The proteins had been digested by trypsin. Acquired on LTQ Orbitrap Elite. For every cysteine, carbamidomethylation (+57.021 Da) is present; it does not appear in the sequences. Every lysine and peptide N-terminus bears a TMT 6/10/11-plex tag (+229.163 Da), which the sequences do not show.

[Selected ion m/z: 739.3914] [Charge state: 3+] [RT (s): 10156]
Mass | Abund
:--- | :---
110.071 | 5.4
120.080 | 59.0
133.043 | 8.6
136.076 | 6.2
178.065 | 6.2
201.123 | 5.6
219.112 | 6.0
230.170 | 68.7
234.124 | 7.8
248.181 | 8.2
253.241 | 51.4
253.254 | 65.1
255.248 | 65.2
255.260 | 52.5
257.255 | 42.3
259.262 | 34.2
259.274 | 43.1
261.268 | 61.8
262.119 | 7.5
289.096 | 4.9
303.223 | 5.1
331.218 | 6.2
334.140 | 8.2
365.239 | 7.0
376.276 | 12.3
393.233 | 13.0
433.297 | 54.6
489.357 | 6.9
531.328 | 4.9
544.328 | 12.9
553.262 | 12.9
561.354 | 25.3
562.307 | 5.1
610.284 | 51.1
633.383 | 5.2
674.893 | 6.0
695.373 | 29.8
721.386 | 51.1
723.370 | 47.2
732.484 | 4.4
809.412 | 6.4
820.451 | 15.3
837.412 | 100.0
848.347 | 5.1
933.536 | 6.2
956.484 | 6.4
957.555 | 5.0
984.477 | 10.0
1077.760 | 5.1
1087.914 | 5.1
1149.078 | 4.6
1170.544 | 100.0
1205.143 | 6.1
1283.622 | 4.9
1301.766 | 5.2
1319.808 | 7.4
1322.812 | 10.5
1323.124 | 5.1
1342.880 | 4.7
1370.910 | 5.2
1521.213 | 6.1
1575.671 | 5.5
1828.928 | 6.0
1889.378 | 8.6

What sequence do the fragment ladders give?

Neutral precursor mass: 2215.152 Da, from m/z 739.3914 at charge 3+.

y ladder (C-terminus first), start = water + proton (19.018):
y1 376.276: +357.258 = K(+229.16)
y2 433.297: +57.021 = G
y3 561.354: +128.057 = Q
y4 721.386: +160.032 = C(+57.02)
y5 820.451: +99.065 = V
y6 933.536: +113.085 = L/I
Going from the last y ion to the whole peptide (MH+): 1282.62 = an unassigned stretch

b ions in order from the N-terminus, measured from a proton (1.007):
b1 393.233: +392.226 = Y with the terminal +229.16
b2 553.262: +160.029 = C(+57.02)
b3 610.284: +57.022 = G
b4 723.370: +113.086 = L/I
b5 837.412: +114.042 = N
b6 984.477: +147.065 = F
b ion 1170.544: +186.067 = a gap consistent with W, or A + D, or E + G
b ion 1283.622: +113.078 = L/I

Result: YCGLNF(186.067 Da)LLVCQGK, incomplete where a mass is shown. Mass does not tell L from I, so L stands for either.

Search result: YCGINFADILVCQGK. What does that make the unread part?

186.067: AD, 186.064 by calculation
The peptide's calculated mass is 2215.154 Da.

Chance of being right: 99%
Fragment ions:
m/z 120.080: Imm-F
m/z 133.043: Imm-C(cam)
m/z 136.076: Imm-Y
m/z 219.112: internal FA
m/z 230.170: tag ion
m/z 234.124: internal NF-CO
m/z 262.119: internal NF
m/z 289.096: internal CQ
m/z 334.140: internal FAD
m/z 365.239: a1+
m/z 376.276: y1+
m/z 393.233: b1+
m/z 433.297: y2+
m/z 544.328: y3-NH3+
m/z 553.262: b2+
m/z 561.354: y3+
m/z 610.284: b3+
m/z 695.373: a4+
m/z 721.386: y4+
m/z 723.370: b4+
m/z 809.412: a5+
m/z 820.451: y5+
m/z 837.412: b5+
m/z 933.536: y6+
m/z 956.484: a6+
m/z 984.477: b6+
m/z 1170.544: b8+
m/z 1283.622: b9+